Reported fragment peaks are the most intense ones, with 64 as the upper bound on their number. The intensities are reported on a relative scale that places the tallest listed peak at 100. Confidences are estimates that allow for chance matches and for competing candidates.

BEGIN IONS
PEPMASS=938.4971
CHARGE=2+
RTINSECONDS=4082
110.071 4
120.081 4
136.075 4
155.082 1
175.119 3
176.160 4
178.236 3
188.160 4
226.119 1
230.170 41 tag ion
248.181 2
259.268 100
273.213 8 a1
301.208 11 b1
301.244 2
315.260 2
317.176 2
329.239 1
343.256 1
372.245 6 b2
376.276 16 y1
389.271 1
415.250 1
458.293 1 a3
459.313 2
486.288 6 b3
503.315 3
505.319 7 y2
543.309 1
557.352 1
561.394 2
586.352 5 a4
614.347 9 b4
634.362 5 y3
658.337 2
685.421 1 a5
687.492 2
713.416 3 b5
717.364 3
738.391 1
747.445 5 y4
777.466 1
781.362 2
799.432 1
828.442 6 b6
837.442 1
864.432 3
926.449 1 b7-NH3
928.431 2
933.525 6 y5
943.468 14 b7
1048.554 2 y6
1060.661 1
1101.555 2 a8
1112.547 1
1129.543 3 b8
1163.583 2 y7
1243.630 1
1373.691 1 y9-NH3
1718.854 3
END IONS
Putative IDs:
1. (+229.16)-AANQVDDWIEEK(+229.16) [secure, 99%]
Monoisotopic mass: 1874.9780 Da
Precursor mass error: +0.9 ppm
Backbone bonds with an ion: 11 of 11
Protein: Protein-arginine kinase (mcsB, P37570)
Residues: 141-152
Protein's organism: Bacillus subtilis
Measured neutral mass: 1874.980 Da
Order not fixed by the main ion series: none

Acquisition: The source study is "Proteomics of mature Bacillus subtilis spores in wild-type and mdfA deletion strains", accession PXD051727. Sample source (organism): Bacillus subtilis PY79. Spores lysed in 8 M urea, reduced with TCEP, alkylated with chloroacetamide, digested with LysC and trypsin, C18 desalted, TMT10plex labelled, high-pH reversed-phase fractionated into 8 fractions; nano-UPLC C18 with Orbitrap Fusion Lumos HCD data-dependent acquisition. Experimental condition: strain: PY79; material: mature spores; extract: high pH reversed-phase peptide fraction; fraction: 2. The proteins had been digested by trypsin.